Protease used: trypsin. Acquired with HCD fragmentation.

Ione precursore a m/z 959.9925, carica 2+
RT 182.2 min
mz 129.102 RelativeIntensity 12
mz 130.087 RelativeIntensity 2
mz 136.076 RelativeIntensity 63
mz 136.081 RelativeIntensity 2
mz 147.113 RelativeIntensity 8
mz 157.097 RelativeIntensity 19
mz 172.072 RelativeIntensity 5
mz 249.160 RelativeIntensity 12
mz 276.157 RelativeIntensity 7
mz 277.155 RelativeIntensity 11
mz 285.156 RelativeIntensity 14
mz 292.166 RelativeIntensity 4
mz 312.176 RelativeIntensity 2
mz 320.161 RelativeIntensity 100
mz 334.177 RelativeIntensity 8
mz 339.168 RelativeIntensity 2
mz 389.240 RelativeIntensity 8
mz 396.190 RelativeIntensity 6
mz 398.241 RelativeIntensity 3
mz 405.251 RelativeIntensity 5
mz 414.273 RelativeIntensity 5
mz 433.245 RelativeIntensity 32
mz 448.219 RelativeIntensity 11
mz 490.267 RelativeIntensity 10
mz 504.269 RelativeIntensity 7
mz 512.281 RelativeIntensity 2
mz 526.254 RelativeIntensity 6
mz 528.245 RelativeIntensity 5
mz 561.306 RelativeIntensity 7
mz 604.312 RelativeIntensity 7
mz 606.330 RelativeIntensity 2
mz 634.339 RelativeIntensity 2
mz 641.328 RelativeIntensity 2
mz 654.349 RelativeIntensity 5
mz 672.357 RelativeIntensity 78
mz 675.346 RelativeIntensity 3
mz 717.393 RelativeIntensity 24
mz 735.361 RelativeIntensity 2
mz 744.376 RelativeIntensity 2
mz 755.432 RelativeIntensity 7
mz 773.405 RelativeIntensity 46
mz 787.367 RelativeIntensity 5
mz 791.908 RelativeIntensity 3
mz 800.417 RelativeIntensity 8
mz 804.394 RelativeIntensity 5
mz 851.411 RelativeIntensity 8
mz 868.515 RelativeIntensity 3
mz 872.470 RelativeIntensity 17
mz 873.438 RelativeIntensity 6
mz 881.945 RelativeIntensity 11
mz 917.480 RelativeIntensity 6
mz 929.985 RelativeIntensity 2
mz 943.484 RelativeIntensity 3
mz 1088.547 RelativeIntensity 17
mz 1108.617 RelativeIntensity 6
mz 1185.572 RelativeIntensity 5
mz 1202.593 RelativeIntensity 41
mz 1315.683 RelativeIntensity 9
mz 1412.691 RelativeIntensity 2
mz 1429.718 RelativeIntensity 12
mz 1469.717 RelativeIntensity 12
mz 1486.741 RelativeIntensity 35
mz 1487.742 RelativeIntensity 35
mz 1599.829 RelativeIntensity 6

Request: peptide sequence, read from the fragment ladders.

In neutral form, the 2+ precursor at m/z 959.9925 has a mass of 1917.970 Da.

y ladder from the C-terminus, baseline water + proton = 19.018:
y1 147.113: +128.095 = K
y2 276.157: +129.044 = E
y3 389.240: +113.083 = L/I
y4 504.269: +115.029 = D
y6 672.357: +168.088 = perhaps A + P (order unknown)
y7 773.405: +101.048 = T
y8 872.470: +99.065 = V
y10 1088.547: +216.077 = perhaps D + T, or E + S (order unknown)
y11 1202.593: +114.046 = N
y12 1315.683: +113.090 = L/I
y13 1429.718: +114.035 = N
y14 1486.741: +57.023 = G
y15 1599.829: +113.088 = L/I
Remaining mass between the last y ion and MH+: 319.15 = perhaps R + Y (order unknown)

From a start of one proton (1.007), the b ions read from the N-terminal end:
b? 157.097: +156.090 = perhaps R, or G + V (order unknown)
b? 320.161: +163.064 = Y
b? 433.245: +113.084 = L/I
b? 490.267: +57.022 = G
b? 604.312: +114.045 = N
b? 717.393: +113.081 = L/I

Together the steps give (156.090 Da)YLGNLN(216.077 Da)VT(168.088 Da)DLEK, with each open stretch written as its mass. Read L as L or I.

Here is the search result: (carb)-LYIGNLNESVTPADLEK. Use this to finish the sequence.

(carb)-L weighs 156.090, for the gap of 156.090.
ES weighs 216.075, for the gap of 216.077.
PA weighs 168.090, for the gap of 168.088.
Calculated mass 1917.968 Da; observed 1917.970 Da.

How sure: 0.99
Assigned peaks: 129.10 -> a1 | 130.09 -> y1-NH3 | 136.08 -> imm Y | 147.11 -> y1 | 157.10 -> b1 | 172.07 -> GN internal | 249.16 -> YI-CO internal | 276.16 -> y2 | 277.16 -> YI internal | 285.16 -> IGN internal | 292.17 -> a2 | 320.16 -> b2 | 334.18 -> YIG internal | 389.24 -> y3 | 398.24 -> IGNL internal | 405.25 -> a3 | 433.25 -> b3 | 448.22 -> YIGN internal | 490.27 -> b4 | 504.27 -> y4 | 526.25 -> PADLE internal | 604.31 -> b5 | 654.35 -> y6-H2O | 672.36 -> y6 | 717.39 -> b6 | 735.36 -> y14-NH3++ | 773.41 -> y7 | 791.91 -> y15-NH3++ | 800.42 -> y15++ | 872.47 -> y8 | 873.44 -> y16-NH3++ | 881.95 -> y16++ | 1088.55 -> y10 | 1185.57 -> y11-NH3 | 1202.59 -> y11 | 1315.68 -> y12 | 1412.69 -> y13-NH3 | 1429.72 -> y13 | 1469.72 -> y14-NH3 | 1486.74 -> y14 | 1487.74 -> y14 isotope | 1599.83 -> y15